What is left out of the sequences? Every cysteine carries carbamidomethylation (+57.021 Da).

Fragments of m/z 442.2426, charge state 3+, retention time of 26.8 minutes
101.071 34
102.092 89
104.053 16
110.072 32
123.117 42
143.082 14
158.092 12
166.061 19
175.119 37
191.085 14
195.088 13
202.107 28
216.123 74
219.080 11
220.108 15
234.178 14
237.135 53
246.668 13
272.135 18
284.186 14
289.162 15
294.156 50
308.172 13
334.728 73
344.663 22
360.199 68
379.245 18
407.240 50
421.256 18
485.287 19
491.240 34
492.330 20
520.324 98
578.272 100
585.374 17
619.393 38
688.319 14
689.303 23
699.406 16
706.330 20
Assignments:
- immonium Q, 101.071
- immonium M, 104.053
- immonium H, 110.072
- y1-NH3, 158.092
- y1, 175.119
- int(SM-CO), 191.085
- int(HG), 195.088
- int(SM), 219.080
- b2, 237.135
- y2-NH3, 272.135
- y2, 289.162
- b3, 294.156
- int(HGL), 308.172
- y6-H2O²⁺, 344.663
- y3, 360.199
- a4, 379.245
- b4, 407.240
- int(HGLL), 421.256
- y4, 491.240
- a5, 492.330
- b5, 520.324
- y5, 578.272
- b6, 619.393
- y6-H2O, 688.319
- y6-NH3, 689.303
- y6, 706.330
Peptide call: VHGLLVQSMANR - 0.99
Modifications: none
Error: -1.6 ppm
Matched intensity: 65%
Backbone bonds with an ion: 10 of 11
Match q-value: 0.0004
From protein: Peptidyl-lysine N-acetyltransferase PatZ (patZ, P76594)
Taxon: Escherichia coli

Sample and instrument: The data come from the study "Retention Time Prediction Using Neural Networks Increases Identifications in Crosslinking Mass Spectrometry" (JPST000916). The sample material stems from Escherichia coli. Sample conditions: strain: K-12 BW25113; material: cell lysate (soluble high molecular weight proteome); treatment: crosslinked with disuccinimidyl suberate; extract: SEC fractions pooled, SCX and hSAX fractionation; fraction: SCX 18, hSAX 10. Digestion of the proteins employed trypsin. Data acquired on Q Exactive.